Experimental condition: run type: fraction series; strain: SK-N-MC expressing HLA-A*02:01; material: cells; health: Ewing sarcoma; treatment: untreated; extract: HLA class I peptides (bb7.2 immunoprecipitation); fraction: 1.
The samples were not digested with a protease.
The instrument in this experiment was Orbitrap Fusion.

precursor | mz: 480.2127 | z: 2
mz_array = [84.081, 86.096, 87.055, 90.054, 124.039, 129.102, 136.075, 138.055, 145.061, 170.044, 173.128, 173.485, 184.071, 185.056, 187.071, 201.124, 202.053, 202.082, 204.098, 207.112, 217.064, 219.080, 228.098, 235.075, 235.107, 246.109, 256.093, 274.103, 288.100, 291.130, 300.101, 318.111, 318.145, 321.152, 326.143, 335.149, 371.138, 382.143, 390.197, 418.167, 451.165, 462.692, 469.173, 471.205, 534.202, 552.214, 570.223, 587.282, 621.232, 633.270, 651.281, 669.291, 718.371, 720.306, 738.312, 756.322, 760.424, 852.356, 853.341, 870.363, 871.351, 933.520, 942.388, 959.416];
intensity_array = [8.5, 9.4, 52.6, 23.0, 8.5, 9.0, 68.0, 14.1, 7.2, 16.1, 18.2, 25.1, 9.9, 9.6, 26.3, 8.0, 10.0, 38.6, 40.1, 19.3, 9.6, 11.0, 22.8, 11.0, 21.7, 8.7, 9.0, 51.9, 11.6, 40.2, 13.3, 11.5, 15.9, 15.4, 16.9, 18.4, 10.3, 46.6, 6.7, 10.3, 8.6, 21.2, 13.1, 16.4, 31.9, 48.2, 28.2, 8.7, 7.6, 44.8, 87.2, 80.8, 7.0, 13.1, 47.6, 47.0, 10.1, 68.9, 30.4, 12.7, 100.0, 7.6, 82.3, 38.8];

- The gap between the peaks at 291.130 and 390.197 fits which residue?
  A residue mass of 99.068, that of valine (V), matches the observed gap of 99.067.

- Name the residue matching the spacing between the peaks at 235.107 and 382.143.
  Observed difference: 147.036. Matching residue: methionine (M) with oxidation. Residue mass: 147.035.

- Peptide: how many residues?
  Residues: 9.

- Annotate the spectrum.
  90.054: y(1) +A | 204.098: y(2) +N | 291.130: y(3) +S | 390.197: y(4) +V | 235.107: b(2) +YA | 382.143: b(3) +M[+15.9949] | 469.173: b(4) +S | 570.223: b(5) +T | 669.291: b(6) +V | 756.322: b(7) +S | 870.363: b(8) +N | 187.071: y(2)-NH3 | 274.103: y(3)-NH3 | 318.145: b(3)-CH4SO | 451.165: b(4)-H2O | 552.214: b(5)-H2O | 651.281: b(6)-H2O | 738.312: b(7)-H2O | 852.356: b(8)-H2O | 853.341: b(8)-NH3 | 207.112: a(2) | 471.205: p-H2O 2+ | 959.416: p | 173.128: int TV-CO | 184.071: int SN-H2O | 201.124: int TV | 202.082: int SN | 217.064: int M[+15.9949]S-H2O | 219.080: int AM[+15.9949] | 235.075: int M[+15.9949]S | 87.055: imm N | 136.075: imm Y

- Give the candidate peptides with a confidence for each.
  YAM[+15.9949]STVSNA
Confidence: very high, 99%

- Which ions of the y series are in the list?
  y1, y2, y3 and y4.

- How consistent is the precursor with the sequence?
  Computed m/z 480.2106, giving +4.4 ppm error.

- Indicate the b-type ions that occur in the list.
  b2, b3, b4, b5, b6, b7 and b8.